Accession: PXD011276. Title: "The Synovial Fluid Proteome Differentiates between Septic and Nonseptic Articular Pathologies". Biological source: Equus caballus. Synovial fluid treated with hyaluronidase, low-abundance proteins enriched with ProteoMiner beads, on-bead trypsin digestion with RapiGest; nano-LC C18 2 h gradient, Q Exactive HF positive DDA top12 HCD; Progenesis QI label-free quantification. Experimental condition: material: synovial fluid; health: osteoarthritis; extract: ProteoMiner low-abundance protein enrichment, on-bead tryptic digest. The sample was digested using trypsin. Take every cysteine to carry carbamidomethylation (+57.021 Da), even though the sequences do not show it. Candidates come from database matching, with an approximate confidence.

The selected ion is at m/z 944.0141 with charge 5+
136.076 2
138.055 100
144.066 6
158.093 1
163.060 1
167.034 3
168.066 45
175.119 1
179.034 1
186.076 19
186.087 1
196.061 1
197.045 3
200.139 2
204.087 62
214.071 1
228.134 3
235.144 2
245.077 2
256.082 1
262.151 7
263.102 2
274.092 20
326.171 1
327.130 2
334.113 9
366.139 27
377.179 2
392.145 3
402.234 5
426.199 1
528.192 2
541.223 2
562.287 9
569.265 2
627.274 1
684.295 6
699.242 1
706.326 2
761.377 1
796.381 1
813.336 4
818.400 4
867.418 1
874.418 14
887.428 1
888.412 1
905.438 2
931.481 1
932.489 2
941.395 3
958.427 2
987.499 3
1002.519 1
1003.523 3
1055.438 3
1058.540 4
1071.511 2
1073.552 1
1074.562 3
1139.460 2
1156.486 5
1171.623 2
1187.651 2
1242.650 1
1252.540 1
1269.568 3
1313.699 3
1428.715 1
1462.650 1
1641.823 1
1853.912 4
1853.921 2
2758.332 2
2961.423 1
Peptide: NISEGFSGIPDNVDAALALPAHSYSGR with an N-glycan of about 1956 Da, composition not settled, taking the precursor as the M+2 isotope peak (fairly high)
Ions assigned: y1 175.119; y5 569.265; y6 706.326; y8 874.418; y9 987.499; y10 1058.540; y11 1171.623; y12 1242.650; y13 1313.699; y14 1428.715; y16 1641.823; y18 1853.912; b2 228.134; b9 905.438; y1-NH3 158.093; b4-H2O 426.199; b9-H2O 887.428; b9-NH3 888.412; a2 200.139; HexNAc fragment oxonium 138.055; HexNAc fragment oxonium 144.066; HexNAc-2H2O oxonium 168.066; HexNAc-H2O oxonium 186.076; HexNAc oxonium 204.087; HexHexNAc oxonium 366.139; Hex2HexNAc oxonium 528.192; Y0 2758.332; Y1 2961.423; internal IPD 326.171; internal PDN 327.130; internal PDNVD 541.223; immonium Y 136.076